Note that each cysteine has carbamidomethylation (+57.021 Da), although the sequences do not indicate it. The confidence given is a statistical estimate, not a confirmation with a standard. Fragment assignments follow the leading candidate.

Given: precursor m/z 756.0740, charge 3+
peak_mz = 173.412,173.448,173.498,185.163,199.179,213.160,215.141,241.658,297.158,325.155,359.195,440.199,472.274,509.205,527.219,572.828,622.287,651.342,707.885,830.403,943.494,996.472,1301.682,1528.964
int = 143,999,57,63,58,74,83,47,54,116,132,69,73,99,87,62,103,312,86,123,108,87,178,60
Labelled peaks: 359.195 = y3; 472.274 = y4; 1301.682 = y11; 651.342 = y11 2+; 707.885 = y12 2+; 325.155 = b3; 527.219 = b5; 509.205 = b5-H2O; 622.287 = b6-H2O; 297.158 = a3
Assignment: [-17.0265]-QNVDSLVIIPNDKLFDLPDK (confidence 90%)
Mods: cyclisation to pyroglutamate on the N-terminus
Formula: C103H164N24O33
Precursor mass error: +4.8 ppm
Explained intensity: 38%
Backbone bonds with an ion: 6 of 19
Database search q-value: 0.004
Species: Fusobacterium nucleatum
Order taken from the database: Q1-V3, D4-S5, L6-I8, P10-D16, P18-K20

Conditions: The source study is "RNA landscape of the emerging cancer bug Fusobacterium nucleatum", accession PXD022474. Sample organism: Fusobacterium nucleatum subsp. nucleatum ATCC 23726. Proteins alkylated, acetone precipitated and trypsin digested; peptides desalted and analysed by nano LC-MS/MS on an Orbitrap Fusion with PicoView ion source. Sample conditions: strain: ATCC 23726. Peptides were generated by digestion with trypsin. The peptide ions were fragmented by HCD; the mass spectrometer was Orbitrap Fusion.